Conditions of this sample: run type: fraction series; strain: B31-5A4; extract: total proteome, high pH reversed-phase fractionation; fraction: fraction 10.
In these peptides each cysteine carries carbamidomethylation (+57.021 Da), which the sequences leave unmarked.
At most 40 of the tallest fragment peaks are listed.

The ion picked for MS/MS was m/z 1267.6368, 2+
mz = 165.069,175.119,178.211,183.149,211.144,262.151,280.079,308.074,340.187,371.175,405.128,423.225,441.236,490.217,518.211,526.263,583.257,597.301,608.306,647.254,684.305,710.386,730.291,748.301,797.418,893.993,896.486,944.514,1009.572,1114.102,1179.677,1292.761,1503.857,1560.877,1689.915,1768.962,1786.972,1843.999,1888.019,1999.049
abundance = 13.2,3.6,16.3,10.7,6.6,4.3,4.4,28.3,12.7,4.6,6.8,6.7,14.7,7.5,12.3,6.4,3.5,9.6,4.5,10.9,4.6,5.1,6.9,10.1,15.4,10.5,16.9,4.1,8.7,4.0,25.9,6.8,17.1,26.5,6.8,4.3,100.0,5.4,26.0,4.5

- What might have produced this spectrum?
  M[Oxidation]CPIETPEGPNIGLIVSLATYSR (99%)

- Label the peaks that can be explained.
  1786.972 → y17+
308.074 → b2+
1560.877 → y15+
1888.019 → y18+
1179.677 → y11+
1503.857 → y14+
896.486 → y8+
797.418 → y7+
441.236 → internal PIET
340.187 → internal PIE
518.211 → b4+
647.254 → b5+
183.149 → internal PI-CO
893.993 → y17++
748.301 → b6+
597.301 → y5+
1009.572 → y9+
490.217 → a4+
730.291 → b6-H2O+
405.128 → b3+
1689.915 → y16+
1292.761 → y12+
211.144 → internal PI
526.263 → y4+
710.386 → y6+
371.175 → internal CPI
684.305 → b6-CH4SO+
1999.049 → y19-H2O+
608.306 → internal PEGPNI
280.079 → a2+
1768.962 → y17-H2O+
262.151 → y2+
944.514 → y18++
1114.102 → y21++
175.119 → y1+
583.257 → b5-CH4SO+

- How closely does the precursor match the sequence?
  The m/z should be 1267.6351 in theory, so the error is +1.3 ppm.

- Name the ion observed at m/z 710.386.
  The signal at m/z 710.386 is annotated y6+: the last 6 residues (LATYSR), charge 1+.